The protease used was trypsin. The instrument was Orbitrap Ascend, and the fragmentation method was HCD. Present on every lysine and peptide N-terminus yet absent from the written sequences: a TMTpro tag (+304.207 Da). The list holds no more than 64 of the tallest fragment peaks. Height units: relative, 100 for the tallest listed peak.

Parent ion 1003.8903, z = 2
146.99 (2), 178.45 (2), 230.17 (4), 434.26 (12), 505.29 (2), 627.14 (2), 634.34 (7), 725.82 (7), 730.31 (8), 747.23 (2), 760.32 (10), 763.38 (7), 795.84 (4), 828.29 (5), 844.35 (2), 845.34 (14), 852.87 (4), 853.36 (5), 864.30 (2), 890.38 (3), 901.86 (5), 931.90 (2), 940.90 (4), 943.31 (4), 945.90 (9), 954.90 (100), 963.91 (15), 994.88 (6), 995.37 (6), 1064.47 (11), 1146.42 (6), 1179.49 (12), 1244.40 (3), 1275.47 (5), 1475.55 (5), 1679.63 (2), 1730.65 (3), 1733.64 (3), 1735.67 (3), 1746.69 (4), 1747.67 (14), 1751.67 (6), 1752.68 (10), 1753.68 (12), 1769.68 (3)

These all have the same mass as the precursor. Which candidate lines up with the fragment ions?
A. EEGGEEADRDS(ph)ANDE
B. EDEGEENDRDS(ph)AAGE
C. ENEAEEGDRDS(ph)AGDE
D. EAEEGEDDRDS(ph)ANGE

D, sequence EAEEGEDDRDS(ph)ANGE. Matched b and y fragment ions: 1 for A, 2 for B, 2 for C and 11 for D.

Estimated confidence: high
Peak assignments: b1 (434.26), b2 (505.29), b3 (634.34), b10++ (725.82), y7-H3PO4 (730.31), b11-H3PO4++ (760.32), b4 (763.38), b12-H3PO4++ (795.84), y7 (828.29), y8-H3PO4 (845.34), b13-H3PO4++ (852.87), b13-H3PO4++ iso1 (853.36), b13++ (901.86), y8 (943.31), prec-H3PO4++ (954.90), prec-H2O++ (994.88), prec-NH3++ (995.37), b7 (1064.47), y11-H3PO4 (1146.42), b8 (1179.49), y11 (1244.40), y12-H3PO4 (1275.47), y14-H3PO4 (1475.55)